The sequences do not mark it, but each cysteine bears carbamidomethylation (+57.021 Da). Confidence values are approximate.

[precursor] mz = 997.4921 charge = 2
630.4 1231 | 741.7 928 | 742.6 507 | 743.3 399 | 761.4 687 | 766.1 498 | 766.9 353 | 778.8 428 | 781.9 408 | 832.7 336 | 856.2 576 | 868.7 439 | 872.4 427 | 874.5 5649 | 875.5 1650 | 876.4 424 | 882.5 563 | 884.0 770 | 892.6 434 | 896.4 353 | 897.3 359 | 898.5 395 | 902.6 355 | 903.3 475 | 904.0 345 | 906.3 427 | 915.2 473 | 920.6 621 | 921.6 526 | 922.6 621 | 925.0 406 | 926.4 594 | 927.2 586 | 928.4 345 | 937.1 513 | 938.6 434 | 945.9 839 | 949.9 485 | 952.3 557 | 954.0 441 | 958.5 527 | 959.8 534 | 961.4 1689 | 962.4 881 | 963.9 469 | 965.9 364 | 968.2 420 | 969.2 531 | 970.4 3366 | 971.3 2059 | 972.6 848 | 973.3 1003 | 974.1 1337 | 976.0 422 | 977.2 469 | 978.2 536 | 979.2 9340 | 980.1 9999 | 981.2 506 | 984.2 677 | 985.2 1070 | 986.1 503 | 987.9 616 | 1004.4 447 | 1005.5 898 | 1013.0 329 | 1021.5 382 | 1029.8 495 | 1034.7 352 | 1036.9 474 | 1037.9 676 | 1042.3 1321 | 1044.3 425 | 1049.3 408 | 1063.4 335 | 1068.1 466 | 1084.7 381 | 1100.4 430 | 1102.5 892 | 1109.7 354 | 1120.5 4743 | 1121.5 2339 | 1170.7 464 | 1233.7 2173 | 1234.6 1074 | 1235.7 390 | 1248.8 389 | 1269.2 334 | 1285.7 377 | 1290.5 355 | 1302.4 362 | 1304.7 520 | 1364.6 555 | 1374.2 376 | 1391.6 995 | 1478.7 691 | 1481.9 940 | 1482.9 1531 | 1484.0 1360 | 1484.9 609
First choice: VTEWSSALDMPFPLMAAK, confident
PTMs: none; Precursor mass error: +0.4 ppm; Bond coverage: 7 of 17; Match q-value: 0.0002; Protein match: L-amino acid oxidase catalytic subunit M[alpha] (LAO1, O04923); Location: 236-253; Taxon: Chlamydomonas reinhardtii; Order not shown by the fragments: V1-W4, M10-F12, P13-K18
Assignments: 630.4: y6 | 1005.5: y9 | 1120.5: y10 | 1233.7: y11 | 1304.7: y12 | 1391.6: y13 | 1478.7: y14 | 761.4: b7 | 1364.6: b12 | 743.3: b7-H2O | 1102.5: b10-H2O | 874.5: y8 or b8 | 1121.5: y10 13C | 1234.6: y11 13C

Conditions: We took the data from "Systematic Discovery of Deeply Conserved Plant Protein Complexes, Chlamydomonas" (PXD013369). Sampled organism(s): Chlamydomonas reinhardtii. Sample conditions: run type: fraction series; strain: UTEX 2337 (cell wall-less); material: whole cells; extract: nuclear extract (CelLytic PN kit); method: size exclusion fractionation (BioSep-SEC-s4000), Orbitrap Fusion; fraction: 14. Proteins were subjected to digestion with trypsin. MS2 resolution: low (0.5 m/z tolerance).